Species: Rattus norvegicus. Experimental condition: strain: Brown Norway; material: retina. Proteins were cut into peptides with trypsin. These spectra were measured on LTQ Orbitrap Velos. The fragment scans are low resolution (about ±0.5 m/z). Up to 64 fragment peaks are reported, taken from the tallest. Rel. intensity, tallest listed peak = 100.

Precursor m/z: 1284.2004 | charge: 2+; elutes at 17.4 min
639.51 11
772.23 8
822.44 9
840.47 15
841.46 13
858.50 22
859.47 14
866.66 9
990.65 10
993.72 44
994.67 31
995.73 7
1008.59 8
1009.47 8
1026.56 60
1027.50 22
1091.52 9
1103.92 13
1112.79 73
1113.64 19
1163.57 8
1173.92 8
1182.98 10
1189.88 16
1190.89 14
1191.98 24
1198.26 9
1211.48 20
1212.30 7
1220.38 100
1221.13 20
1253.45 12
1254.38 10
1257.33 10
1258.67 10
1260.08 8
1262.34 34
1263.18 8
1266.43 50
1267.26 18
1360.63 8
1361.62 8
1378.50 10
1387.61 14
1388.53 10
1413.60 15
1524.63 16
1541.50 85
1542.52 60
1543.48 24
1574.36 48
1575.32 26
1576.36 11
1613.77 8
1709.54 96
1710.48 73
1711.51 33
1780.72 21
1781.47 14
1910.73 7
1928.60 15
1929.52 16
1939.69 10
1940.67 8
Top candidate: GKGTPSTGTAPAPGPTPVPASVPRPAAK, 90%
Modifications: none
Elemental formula: C113H187N33O35
Precursor mass error: -0.2 ppm
Bond coverage: 9 of 27
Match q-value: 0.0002
Source protein: Beta-crystallin B1 (Crybb1, P02523)
Organism: Rattus norvegicus
Observed mass: 2566.386 Da
Residues the ladder does not order: G1-T4, P5-T9, P11-A12, P13-G14, P15-T16, P17-V18, P19-V22, P23-R24, P25-K28
What each peak is: [(1387.61, "y14"), (1541.50, "y16"), (1709.54, "y18"), (1780.72, "y19"), (1112.79, "y24^2"), (1026.56, "b12"), (1378.50, "b16"), (1574.36, "b18"), (1928.60, "b22"), (1091.52, "b24^2"), (1524.63, "y16-17"), (1360.63, "b16-18"), (1361.62, "b16-17"), (1910.73, "b22-18"), (1027.50, "b12 M+1"), (1388.53, "y14 M+1"), (1542.52, "y16 M+1"), (1575.32, "b18 M+1"), (1710.48, "y18 M+1"), (1929.52, "b22 M+1")]